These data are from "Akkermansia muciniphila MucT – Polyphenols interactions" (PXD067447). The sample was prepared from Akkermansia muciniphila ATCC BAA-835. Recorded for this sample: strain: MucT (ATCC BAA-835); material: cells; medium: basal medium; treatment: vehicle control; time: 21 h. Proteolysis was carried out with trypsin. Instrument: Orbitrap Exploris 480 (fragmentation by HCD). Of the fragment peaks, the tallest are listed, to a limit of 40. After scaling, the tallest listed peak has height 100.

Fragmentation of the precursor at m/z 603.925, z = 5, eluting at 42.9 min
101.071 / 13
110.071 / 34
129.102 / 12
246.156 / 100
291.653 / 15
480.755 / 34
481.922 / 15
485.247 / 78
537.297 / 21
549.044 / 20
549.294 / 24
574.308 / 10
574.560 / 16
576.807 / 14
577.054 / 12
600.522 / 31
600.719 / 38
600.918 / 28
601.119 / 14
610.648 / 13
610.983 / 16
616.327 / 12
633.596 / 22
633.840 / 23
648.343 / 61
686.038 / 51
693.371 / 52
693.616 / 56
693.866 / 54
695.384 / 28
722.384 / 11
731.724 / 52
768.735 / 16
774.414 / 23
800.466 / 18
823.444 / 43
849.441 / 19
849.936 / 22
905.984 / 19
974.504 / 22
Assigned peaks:
m/z 246.156: y2
m/z 722.384: y6
m/z 481.922: y11+++
m/z 610.648: y15+++
m/z 648.343: y16+++
m/z 686.038: y17+++
m/z 731.724: y18+++
m/z 774.414: y19+++
m/z 485.247: b5
m/z 291.653: b6++
m/z 695.384: b7
m/z 823.444: b8
m/z 480.755: b9++
m/z 537.297: b10++
m/z 600.522: precursor-NH3^5
m/z 101.071: imm. Q
m/z 110.071: imm. H
m/z 600.719: precursor-NH3^5 M+1
m/z 600.918: precursor-NH3^5 M+2
m/z 601.119: precursor-NH3^5 M+3
m/z 610.983: y15+++ M+1
Assignment: RAAGEPLQHLLGVTEFFRRDFLTDAR 90%
Modified residues: none
Calculated monoisotopic mass: 3014.5839 Da
Intensity explained: 62%
Cleavages seen: 10 of 25
Source protein: Release factor glutamine methyltransferase (prmC, B2ULA0)
Residues: 65-90
Species: Akkermansia muciniphila
Measured neutral mass: 3014.589 Da
Residues the ladder does not order: R1-E5, G12-E15, F16-D20, F21-D24, A25-R26